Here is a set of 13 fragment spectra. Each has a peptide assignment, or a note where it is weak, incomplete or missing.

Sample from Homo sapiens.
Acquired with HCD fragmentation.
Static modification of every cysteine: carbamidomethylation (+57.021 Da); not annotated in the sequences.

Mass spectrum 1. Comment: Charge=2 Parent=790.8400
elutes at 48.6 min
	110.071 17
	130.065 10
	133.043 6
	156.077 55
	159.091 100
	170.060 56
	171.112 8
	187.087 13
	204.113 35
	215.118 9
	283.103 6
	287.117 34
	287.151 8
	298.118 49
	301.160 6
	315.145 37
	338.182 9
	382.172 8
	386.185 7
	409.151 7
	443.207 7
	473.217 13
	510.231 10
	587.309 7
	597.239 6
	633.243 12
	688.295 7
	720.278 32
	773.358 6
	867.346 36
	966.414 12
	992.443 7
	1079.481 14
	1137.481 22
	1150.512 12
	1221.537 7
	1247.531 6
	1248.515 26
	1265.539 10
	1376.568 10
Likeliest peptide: WQQGNVFSCSVMH via the M+1 peak
How sure: good, 90%
Order taken from the database: W1-Q2, G4-N5
Peak identities: immonium H = 110.071 | immonium C(cam) = 133.043 | y1 = 156.077 | immonium W = 159.091 | y2 = 287.117 | a2 = 287.151 | b2-NH3 = 298.118 | b2 = 315.145 | y3 = 386.185 | b3 = 443.207 | y4 = 473.217 | b5-NH3 = 597.239 | y5 = 633.243 | y12-H2O++ = 688.295 | y6 = 720.278 | y7 = 867.346 | y8 = 966.414 | y10 = 1137.481 | y11-H2O = 1247.531 | y11-NH3 = 1248.515 | y11 = 1265.539 | y12-NH3 = 1376.568

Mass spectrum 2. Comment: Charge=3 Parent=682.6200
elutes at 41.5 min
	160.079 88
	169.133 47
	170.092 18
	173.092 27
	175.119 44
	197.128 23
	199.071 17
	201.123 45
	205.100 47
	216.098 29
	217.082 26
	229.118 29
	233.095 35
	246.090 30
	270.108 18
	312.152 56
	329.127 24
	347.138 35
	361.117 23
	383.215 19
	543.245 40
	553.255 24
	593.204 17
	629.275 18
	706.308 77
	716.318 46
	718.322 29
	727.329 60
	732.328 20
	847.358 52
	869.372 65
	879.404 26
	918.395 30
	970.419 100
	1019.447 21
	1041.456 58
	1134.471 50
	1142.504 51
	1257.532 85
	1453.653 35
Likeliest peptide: MTNMDPVDTATYYCAHR
How sure: firm, 99%
Mass error: -2.9 ppm | Organism: Homo sapiens | Order taken from the database: M1-T2, M4-D5, P6-V7, A15-H16
Peak identities: internal PV-CO = 169.133 | internal TA = 173.092 | y1 = 175.119 | internal PV = 197.128 | internal DT-H2O = 199.071 | a2 = 205.100 | internal TN = 216.098 | internal DT = 217.082 | b2 = 233.095 | internal NM = 246.090 | b3-H2O = 329.127 | b3 = 347.138 | internal NMD = 361.117 | y3 = 383.215 | y4 = 543.245 | b5 = 593.204 | y10++ = 629.275 | y5 = 706.308 | y12-H2O++ = 718.322 | y12++ = 727.329 | y6 = 869.372 | y7 = 970.419 | y8 = 1041.456 | y9 = 1142.504 | y10 = 1257.532 | y12 = 1453.653

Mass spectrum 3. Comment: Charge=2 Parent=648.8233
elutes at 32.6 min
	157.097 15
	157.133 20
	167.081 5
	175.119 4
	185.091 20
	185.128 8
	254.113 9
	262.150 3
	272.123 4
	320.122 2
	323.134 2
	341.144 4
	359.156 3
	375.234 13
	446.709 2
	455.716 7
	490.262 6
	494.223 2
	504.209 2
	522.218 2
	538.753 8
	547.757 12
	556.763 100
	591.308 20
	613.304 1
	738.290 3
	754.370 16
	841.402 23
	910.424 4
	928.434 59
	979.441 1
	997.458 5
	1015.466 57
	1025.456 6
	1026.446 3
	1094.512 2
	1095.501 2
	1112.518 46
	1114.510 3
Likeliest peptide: ALPSSSYTDLSR
How sure: firm, 99%
Mass error: -2.8 ppm | Organism: Homo sapiens | Order taken from the database: none
Peak identities: internal PS-CO = 157.097 | a2 = 157.133 | internal PS-H2O = 167.081 | y1 = 175.119 | internal PS = 185.091 | b2 = 185.128 | internal PSS-H2O = 254.113 | y2 = 262.150 | internal PSS = 272.123 | internal PSSS = 359.156 | y3 = 375.234 | y8-H2O++ = 455.716 | y4 = 490.262 | internal PSSSY = 522.218 | y10-H2O++ = 547.757 | y10++ = 556.763 | y5 = 591.308 | y11++ = 613.304 | y6 = 754.370 | y7 = 841.402 | y8-H2O = 910.424 | y8 = 928.434 | y9-H2O = 997.458 | y9 = 1015.466 | y10-H2O = 1094.512 | y10-NH3 = 1095.501 | y10 = 1112.518

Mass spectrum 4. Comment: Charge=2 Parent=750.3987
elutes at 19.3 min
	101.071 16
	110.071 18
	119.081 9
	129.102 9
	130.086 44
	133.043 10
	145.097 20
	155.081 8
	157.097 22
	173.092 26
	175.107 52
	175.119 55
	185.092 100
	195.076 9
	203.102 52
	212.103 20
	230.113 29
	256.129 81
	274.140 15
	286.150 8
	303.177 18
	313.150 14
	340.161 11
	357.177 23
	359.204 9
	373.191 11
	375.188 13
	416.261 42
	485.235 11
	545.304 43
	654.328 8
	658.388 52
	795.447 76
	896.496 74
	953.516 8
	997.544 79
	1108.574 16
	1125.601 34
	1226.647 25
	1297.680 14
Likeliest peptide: TTATQTTHLELQR
How sure: firm, 99%
Mass error: +5.9 ppm | Organism: Homo sapiens | Order taken from the database: none
Peak identities: immonium Q = 101.071 | immonium H = 110.071 | internal TA-CO = 145.097 | internal TA-H2O = 155.081 | internal TA = 173.092 | a2 = 175.107 | y1 = 175.119 | b2-H2O = 185.092 | b2 = 203.102 | internal TQ-H2O = 212.103 | internal TQ = 230.113 | b3-H2O = 256.129 | b3 = 274.140 | y2-NH3 = 286.150 | y2 = 303.177 | internal TTH = 340.161 | b4-H2O = 357.177 | b4 = 375.188 | y3 = 416.261 | b5-H2O = 485.235 | y4 = 545.304 | b12-H2O++ = 654.328 | y5 = 658.388 | y6 = 795.447 | y7 = 896.496 | y8 = 997.544 | y9-NH3 = 1108.574 | y9 = 1125.601 | y10 = 1226.647 | y11 = 1297.680

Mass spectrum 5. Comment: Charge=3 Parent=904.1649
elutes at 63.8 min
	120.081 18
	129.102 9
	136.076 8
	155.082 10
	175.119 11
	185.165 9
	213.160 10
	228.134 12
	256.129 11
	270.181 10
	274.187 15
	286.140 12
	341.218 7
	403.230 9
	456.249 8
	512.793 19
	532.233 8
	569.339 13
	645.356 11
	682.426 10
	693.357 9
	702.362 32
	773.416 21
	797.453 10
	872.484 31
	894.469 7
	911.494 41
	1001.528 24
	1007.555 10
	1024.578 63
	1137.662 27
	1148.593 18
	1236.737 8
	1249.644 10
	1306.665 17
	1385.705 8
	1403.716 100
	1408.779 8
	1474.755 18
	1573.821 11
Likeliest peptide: KINNVIDNLIVAPGTFEVQIEEVR
How sure: firm, 99%
Mass error: +1.0 ppm | Organism: Homo sapiens | Order taken from the database: K1-V5, I20-E21
Peak identities: immonium F = 120.081 | internal PG = 155.082 | y1 = 175.119 | internal VI-CO = 185.165 | internal VI = 213.160 | internal IN = 228.134 | internal PGT = 256.129 | y2 = 274.187 | internal NLI = 341.218 | y3 = 403.230 | b8++ = 456.249 | b9++ = 512.793 | b5 = 569.339 | y5 = 645.356 | b6 = 682.426 | y12-H2O++ = 693.357 | y12++ = 702.362 | y6 = 773.416 | b7 = 797.453 | y7 = 872.484 | b8-NH3 = 894.469 | b8 = 911.494 | y8 = 1001.528 | b9-NH3 = 1007.555 | b9 = 1024.578 | b10 = 1137.662 | y9 = 1148.593 | b11 = 1236.737 | y10 = 1249.644 | y11 = 1306.665 | y12-H2O = 1385.705 | y12 = 1403.716 | y13 = 1474.755 | y14 = 1573.821

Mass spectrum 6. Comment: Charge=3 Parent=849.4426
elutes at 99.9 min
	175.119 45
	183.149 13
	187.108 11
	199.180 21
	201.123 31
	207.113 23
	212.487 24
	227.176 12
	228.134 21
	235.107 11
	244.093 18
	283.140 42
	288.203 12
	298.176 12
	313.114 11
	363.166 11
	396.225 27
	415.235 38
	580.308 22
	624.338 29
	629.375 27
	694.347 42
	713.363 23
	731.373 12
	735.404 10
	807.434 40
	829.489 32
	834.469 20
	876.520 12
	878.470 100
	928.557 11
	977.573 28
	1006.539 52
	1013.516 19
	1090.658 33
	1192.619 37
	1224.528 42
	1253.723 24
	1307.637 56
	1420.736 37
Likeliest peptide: AYQGTPLPANILDWQALNYEIR
How sure: firm, 99%
Mass error: +3.7 ppm | Organism: Homo sapiens | Order taken from the database: A1-Y2, G4-L7, P8-N10, Y19-E20
Peak identities: y1 = 175.119 | internal IL-CO = 199.180 | a2 = 207.113 | internal IL = 227.176 | internal NI = 228.134 | b2 = 235.107 | internal PAN = 283.140 | y2 = 288.203 | b3 = 363.166 | internal LPAN = 396.225 | y4 = 580.308 | internal PANILD = 624.338 | y5 = 694.347 | b7-H2O = 713.363 | b7 = 731.373 | y6 = 807.434 | y7 = 878.470 | y8 = 1006.539 | b10 = 1013.516 | y9 = 1192.619 | y10 = 1307.637 | y11 = 1420.736

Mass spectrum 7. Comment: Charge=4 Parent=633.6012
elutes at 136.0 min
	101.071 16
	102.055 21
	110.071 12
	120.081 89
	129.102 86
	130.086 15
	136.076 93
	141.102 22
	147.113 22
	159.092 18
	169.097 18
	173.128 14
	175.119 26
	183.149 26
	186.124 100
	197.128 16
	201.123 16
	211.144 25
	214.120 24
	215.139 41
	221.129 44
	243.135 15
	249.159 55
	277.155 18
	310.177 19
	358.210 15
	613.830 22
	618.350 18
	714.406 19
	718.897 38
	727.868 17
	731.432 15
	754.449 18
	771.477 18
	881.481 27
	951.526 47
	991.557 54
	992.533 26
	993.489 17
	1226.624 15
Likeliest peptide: NVGTRPINLEPIFQGYIDSLKR via the M+1 peak
How sure: good, 85%
Other candidates: something else, speculative, 15%
Organism: Homo sapiens | Order taken from the database: N1-V2, G3-E10, P11-I12, F13-Q14, G15-K21
Peak identities: immonium Q = 101.071 | immonium E = 102.055 | immonium F = 120.081 | immonium Y = 136.076 | internal SL-CO = 173.128 | y1 = 175.119 | internal PI-CO = 183.149 | a2 = 186.124 | internal SL = 201.123 | internal PI = 211.144 | b2 = 214.120 | internal LE-CO = 215.139 | internal LE = 243.135 | internal YI-CO = 249.159 | internal YI = 277.155 | internal PIF = 358.210 | y10++ = 613.830 | y12++ = 718.897 | y8 = 951.526

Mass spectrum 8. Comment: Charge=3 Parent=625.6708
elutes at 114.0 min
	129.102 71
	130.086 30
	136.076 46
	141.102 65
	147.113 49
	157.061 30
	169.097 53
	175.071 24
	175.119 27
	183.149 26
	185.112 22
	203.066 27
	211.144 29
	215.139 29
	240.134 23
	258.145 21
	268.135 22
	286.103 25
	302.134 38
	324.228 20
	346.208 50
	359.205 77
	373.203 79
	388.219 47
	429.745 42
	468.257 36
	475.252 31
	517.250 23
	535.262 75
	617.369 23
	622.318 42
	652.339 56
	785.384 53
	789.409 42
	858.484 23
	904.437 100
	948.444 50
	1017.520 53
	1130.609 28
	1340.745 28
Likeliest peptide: PAAASHPLLLN[Deamidated]GDATVAQK
How sure: firm, 99%
Mass error: +0.4 ppm | Organism: Homo sapiens | Order taken from the database: P1-A2, A4-H6, P7-L8, G12-V16, A17-Q18
Peak identities: y1-H2O = 129.102 | y1-NH3 = 130.086 | a2 = 141.102 | y1 = 147.113 | b2 = 169.097 | internal PL-CO = 183.149 | internal PL = 211.144 | b3 = 240.134 | y2-NH3 = 258.145 | b6++ = 268.135 | internal PLL = 324.228 | y3 = 346.208 | b8++ = 373.203 | b9++ = 429.745 | b6-H2O = 517.250 | b6 = 535.262 | y8 = 789.409 | b9 = 858.484 | y9 = 904.437 | y10 = 1017.520 | y11 = 1130.609 | y13 = 1340.745

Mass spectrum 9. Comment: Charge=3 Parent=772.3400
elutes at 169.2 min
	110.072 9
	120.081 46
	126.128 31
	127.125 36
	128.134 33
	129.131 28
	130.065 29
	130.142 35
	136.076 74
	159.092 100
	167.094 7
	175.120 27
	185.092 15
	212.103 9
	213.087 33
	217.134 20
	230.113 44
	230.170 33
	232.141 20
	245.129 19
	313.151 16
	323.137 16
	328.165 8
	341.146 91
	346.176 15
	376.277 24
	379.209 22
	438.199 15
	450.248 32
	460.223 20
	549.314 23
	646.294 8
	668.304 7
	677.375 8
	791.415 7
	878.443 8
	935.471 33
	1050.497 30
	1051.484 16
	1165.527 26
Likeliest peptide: [Acetyl]-DGQPFTNWYDNGSNQVAFGR
How sure: good, 90%
Mass error: -2.5 ppm | Order taken from the database: D1-N11
Peak identities: immonium F = 120.081 | immonium Y = 136.076 | immonium W = 159.092 | y1 = 175.120 | y2 = 232.141 | internal PFT-H2O = 328.165 | internal PFT = 346.176 | y3 = 379.209 | y4 = 450.248 | internal PFTN = 460.223 | y5 = 549.314 | y6 = 677.375 | y7 = 791.415 | y8 = 878.443 | y9 = 935.471

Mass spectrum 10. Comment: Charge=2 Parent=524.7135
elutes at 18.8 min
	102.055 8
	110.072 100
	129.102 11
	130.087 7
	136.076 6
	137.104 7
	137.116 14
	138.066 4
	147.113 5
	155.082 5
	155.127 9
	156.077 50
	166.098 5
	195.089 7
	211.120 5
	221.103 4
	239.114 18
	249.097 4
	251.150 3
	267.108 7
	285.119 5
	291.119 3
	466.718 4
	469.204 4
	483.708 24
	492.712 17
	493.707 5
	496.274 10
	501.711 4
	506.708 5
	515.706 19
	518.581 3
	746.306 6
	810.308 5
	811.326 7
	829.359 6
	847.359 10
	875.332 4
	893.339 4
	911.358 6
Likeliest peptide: HTNYTM[Oxidation]EH
How sure: firm, 99%
Mass error: +4.2 ppm | Order taken from the database: N3-Y4, T5-M6
Peak identities: immonium E = 102.055 | immonium H = 110.072 | immonium Y = 136.076 | y1-H2O = 138.066 | y1 = 156.077 | a2 = 211.120 | b2-H2O = 221.103 | b2 = 239.114 | y4++ = 267.108 | y2 = 285.119 | y4-CH4SO = 469.204 | precursor-CH4SO++ = 492.712 | precursor-H2O++ = 515.706 | y6-CH4SO = 746.306 | y6 = 810.308 | y7-CH4SO = 847.359 | b7-H2O = 875.332 | b7 = 893.339 | y7 = 911.358

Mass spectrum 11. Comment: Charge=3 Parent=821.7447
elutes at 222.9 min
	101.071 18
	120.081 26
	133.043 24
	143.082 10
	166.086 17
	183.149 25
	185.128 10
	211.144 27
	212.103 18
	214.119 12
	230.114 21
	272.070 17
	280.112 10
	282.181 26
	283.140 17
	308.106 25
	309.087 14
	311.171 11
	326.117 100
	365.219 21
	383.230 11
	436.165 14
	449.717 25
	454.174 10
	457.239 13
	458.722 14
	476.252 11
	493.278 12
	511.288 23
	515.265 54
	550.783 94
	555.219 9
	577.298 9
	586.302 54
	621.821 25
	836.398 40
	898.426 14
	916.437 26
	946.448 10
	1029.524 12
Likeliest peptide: LSQQTEASALAAAASVQPLATQCF
How sure: good, 90%
Mass error: +0.5 ppm | Organism: Homo sapiens | Order taken from the database: L1-Q4, T5-A9, A11-Q17, P18-A20
Peak identities: immonium Q = 101.071 | immonium F = 120.081 | immonium C(cam) = 133.043 | y1 = 166.086 | internal ASA-H2O = 212.103 | internal AAA = 214.119 | internal ASA = 230.114 | internal PLA = 282.181 | y2-H2O = 308.106 | b3-H2O = 311.171 | y2 = 326.117 | internal PLAT = 383.230 | y3-H2O = 436.165 | y3 = 454.174 | b4 = 457.239 | internal PLATQ = 511.288 | y4 = 555.219 | y7 = 836.398 | b9-H2O = 898.426 | b9 = 916.437 | y8-H2O = 946.448 | b10 = 1029.524

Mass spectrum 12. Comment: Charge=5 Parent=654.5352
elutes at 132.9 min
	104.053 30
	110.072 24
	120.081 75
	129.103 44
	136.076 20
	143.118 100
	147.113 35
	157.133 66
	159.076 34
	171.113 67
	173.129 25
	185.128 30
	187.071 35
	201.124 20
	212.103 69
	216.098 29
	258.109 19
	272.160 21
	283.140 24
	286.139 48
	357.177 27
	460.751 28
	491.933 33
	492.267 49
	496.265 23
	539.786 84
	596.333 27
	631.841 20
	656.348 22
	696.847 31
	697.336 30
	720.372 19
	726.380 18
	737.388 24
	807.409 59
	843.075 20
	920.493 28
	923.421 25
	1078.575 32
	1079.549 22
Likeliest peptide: KKVADALTNAVAHVDDM[Oxidation]PNALSALSDLHAHK
How sure: good, 90%
Mass error: -8.4 ppm | Organism: Homo sapiens | Order taken from the database: V3-M17, P18-N19, D26-L27, H28-H30
Peak identities: immonium M = 104.053 | immonium H = 110.072 | b2++ = 129.103 | y1 = 147.113 | internal ADA = 258.109 | internal ALS = 272.160 | internal PNA = 283.140 | internal VAD = 286.139 | internal VADA = 357.177 | y8++ = 460.751 | y14+++ = 491.933 | y4 = 492.267 | y9++ = 496.265 | y10++ = 539.786 | y11++ = 596.333 | y12++ = 631.841 | y6 = 720.372 | y14++ = 737.388 | y7 = 807.409 | y8 = 920.493 | y10 = 1078.575

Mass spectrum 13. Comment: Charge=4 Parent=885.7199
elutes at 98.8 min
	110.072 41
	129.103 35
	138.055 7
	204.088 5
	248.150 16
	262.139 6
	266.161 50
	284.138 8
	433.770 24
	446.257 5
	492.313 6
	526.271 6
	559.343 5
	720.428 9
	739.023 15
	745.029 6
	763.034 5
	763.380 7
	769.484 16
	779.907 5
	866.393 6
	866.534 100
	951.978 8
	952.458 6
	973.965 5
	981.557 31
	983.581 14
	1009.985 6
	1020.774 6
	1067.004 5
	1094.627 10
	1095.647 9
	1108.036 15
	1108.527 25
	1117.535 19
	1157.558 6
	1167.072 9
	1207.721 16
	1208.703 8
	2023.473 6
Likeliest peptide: HKPWLEPTYHGIVTEN[Deamidated]DNTVLLDPPLIALDK
How sure: fair, 65%
Other candidates: HKPWLEPTYHGIVTENDN[Deamidated]TVLLDPPLIALDK, speculative, 20%; HKPWLEPTYHGIVTENDNTVLLDPPLIALDK via the M+1 peak, speculative, 5%
Organism: Homo sapiens
Peak identities for the first candidate: immonium H = 110.072 | y1-H2O = 129.103 | b2-H2O = 248.150 | y2 = 262.139 | b2 = 266.161 | internal PW = 284.138 | y8++ = 433.770 | y4 = 446.257 | y5 = 559.343 | y7 = 769.484 | b13++ = 779.907 | y8 = 866.534 | b16++ = 952.458 | y9 = 981.557 | b17++ = 1009.985 | b18++ = 1067.004 | y10 = 1094.627 | b19-H2O++ = 1108.527 | b19++ = 1117.535 | b20++ = 1167.072 | y11 = 1207.721